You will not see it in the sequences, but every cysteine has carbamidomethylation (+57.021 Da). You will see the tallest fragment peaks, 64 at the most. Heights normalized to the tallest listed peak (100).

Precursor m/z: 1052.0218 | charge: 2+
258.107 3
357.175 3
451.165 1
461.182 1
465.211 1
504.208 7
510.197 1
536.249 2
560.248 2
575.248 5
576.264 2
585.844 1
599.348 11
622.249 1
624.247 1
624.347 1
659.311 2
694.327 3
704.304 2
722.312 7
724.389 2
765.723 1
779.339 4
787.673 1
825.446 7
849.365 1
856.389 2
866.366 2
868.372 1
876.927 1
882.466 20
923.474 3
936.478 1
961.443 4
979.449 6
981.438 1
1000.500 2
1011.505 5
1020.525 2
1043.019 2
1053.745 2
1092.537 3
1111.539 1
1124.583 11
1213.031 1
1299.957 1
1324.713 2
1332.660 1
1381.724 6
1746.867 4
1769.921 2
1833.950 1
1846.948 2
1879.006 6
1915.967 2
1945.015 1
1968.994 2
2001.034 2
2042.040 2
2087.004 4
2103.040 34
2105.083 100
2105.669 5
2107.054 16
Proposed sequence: DAAVM[Oxidation]AFGSILEGPEPNQLK
Chance of being right: 99%
Could also be: none
Formula: C92H147N23O31S | Intensity explained: 44% | Bond coverage: 12 of 19 | Protein: Importin subunit beta-1 (Kpnb1, P70168) | Location: 384-403 | Neutral mass: 2102.029 Da | Order not fixed by the main ion series: D1-A3, P14-E15, P16-K20
Fragment matches: b3 (258.107), b4 (357.175), b5 (504.208), b6 (575.248), y5 (599.348), b7-H2O (704.304), b7 (722.312), b8 (779.339), y7 (825.446), b9 (866.366), y8 (882.466), y17²⁺ (923.474), b10-H2O (961.443), b10 (979.449), y9 (1011.505), parent-H2O²⁺ (1043.019), b11 (1092.537), y10 (1124.583), y12 (1324.713), y13 (1381.724), y16 (1746.867), parent (2103.040)

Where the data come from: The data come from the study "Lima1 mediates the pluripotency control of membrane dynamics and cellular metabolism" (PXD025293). The sample analysed here came from Mus musculus. For digestion, trypsin was used. Run on timsTOF Pro. Peaks come from MaxQuant's processed lists, in which most multiply charged fragments are given as 1+.